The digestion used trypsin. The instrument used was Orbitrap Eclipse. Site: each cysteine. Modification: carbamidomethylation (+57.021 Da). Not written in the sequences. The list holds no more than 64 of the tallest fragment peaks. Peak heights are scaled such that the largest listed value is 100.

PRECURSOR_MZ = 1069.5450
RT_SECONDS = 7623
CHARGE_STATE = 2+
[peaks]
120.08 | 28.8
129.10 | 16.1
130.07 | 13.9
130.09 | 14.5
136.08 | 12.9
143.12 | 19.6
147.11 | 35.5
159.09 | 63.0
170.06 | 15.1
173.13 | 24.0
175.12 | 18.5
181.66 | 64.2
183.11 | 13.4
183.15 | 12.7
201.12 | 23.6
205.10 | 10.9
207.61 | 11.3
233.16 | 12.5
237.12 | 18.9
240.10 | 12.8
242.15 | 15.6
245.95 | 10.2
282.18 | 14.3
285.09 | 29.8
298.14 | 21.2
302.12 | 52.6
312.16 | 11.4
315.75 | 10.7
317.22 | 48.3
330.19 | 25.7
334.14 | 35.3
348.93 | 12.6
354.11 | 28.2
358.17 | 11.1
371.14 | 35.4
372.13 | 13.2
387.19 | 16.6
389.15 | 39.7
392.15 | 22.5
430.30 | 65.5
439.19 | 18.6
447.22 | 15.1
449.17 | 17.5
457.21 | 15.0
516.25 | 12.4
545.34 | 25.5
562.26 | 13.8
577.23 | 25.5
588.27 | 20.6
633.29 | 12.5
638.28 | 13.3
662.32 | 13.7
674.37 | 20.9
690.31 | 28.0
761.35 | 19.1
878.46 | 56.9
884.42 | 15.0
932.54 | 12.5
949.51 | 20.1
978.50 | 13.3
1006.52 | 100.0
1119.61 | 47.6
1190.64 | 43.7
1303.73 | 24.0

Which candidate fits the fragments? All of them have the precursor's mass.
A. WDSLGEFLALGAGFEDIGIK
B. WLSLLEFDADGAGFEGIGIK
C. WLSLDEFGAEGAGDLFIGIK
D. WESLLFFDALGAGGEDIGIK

(A)
The matched b and y ions number 13 for A, 3 for B, 5 for C and 6 for D.

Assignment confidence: confident, 99%
Explained peaks: y10 at 1006.52 | y4 at 430.30 | imm(W) at 159.09 | y8 at 878.46 | b2 at 302.12 | y3 at 317.22 | y11 at 1119.61 | y12 at 1190.64 | b3 at 389.15 | y1 at 147.11 | b3-H2O at 371.14 | int GEF at 334.14 | imm(F) at 120.08 | y5 at 545.34 | y13 at 1303.73 | int SL-CO at 173.13 | int SL at 201.12 | int FED at 392.15 | y6 at 674.37 | y9 at 949.51 | int GFED at 449.17 | int SLGE at 387.19 | y1-H2O at 129.10 | int ALG at 242.15 | int LGEF at 447.22 | y1-NH3 at 130.09 | int SL-H2O at 183.11 | int GF at 205.10